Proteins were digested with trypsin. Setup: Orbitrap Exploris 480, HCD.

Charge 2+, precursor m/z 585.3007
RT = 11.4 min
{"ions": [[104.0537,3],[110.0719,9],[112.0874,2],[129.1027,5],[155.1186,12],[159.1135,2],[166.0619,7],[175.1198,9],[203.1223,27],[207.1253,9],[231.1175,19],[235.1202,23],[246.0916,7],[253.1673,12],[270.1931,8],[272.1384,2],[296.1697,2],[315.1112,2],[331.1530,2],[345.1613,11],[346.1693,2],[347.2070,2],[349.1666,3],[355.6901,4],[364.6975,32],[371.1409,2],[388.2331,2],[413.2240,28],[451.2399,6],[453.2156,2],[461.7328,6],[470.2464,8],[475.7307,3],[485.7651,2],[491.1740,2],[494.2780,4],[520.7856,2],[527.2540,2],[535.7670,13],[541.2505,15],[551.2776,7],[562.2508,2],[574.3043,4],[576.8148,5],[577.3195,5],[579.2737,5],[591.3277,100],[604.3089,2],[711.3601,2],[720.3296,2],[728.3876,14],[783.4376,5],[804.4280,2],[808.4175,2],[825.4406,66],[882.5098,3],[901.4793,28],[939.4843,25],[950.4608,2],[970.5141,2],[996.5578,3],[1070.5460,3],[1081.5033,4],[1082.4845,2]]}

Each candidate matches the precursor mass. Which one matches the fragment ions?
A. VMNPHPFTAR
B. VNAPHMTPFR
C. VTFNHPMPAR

The answer is VMNPHPFTAR, option A. Matched b and y ions: 15 for A, 2 for B and 2 for C.

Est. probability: 99%
Matched peaks:
mz,ion
104.0537,Imm-M
110.0719,Imm-H
112.0874,Imm-R-17
175.1198,y1
203.1223,a2
207.1253,internal PH-28
231.1175,b2
235.1202,internal PH
246.0916,internal MN
296.1697,y5^2
345.1613,b3
347.2070,y3
349.1666,internal NPH
355.6901,y6-18^2
364.6975,y6^2
413.2240,y7^2
461.7328,y8-17^2
470.2464,y8^2
494.2780,y4
527.2540,y9-17^2
535.7670,y9^2
551.2776,a5
562.2508,b5-17
574.3043,y5-17
579.2737,b5
591.3277,y5
711.3601,y6-17
728.3876,y6
808.4175,y7-17
825.4406,y7
939.4843,y8
Further peaks fit a co-eluting peptide: LRPSLSEVNR (2+), giving b2 270.1931, y3 388.2331, y5 604.3089, b7 783.4376, y7 804.4280, b8 882.5098, y8 901.4793, b9 996.5578